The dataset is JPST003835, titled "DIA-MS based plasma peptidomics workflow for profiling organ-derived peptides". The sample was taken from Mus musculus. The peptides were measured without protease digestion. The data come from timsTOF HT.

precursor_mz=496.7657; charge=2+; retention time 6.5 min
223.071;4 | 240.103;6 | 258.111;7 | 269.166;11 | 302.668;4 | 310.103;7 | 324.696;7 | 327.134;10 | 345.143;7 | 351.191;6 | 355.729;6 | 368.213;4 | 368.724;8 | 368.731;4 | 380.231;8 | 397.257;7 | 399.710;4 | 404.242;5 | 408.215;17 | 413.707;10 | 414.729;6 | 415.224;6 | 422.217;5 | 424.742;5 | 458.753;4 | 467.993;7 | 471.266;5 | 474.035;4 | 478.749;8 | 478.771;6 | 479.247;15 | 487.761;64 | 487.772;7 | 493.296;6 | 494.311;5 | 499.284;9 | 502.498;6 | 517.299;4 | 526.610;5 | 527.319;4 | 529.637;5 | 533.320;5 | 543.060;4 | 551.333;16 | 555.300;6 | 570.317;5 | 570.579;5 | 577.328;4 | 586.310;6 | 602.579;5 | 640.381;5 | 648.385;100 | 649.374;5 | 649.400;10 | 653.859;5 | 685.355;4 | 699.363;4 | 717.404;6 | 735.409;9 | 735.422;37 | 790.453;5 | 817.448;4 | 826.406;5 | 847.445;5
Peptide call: EQSPGPKHL
Est. probability: 99%
Lower-ranked matches: n/a
Modifications: none
Monoisotopic mass: 991.5087 Da
Error: +8.2 ppm
Share of listed intensity explained: 44%
Backbone bonds with an ion: 6 of 8
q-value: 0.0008
Protein: Growth hormone-inducible transmembrane protein (Ghitm, Q91VC9)
Order taken from the database: E1-Q2, H8-L9
Peak labels: y6 at 648.39, p-H2O²⁺ at 487.76, y5 at 551.33, y2 at 269.17, b3-H2O at 327.13, y3-NH3 at 380.23, b2 at 258.11, y6²⁺ at 324.70, y3 at 397.26, b3 at 345.14, y7-H2O at 717.40, b2-H2O at 240.10, y4 at 494.31, y7²⁺ at 368.21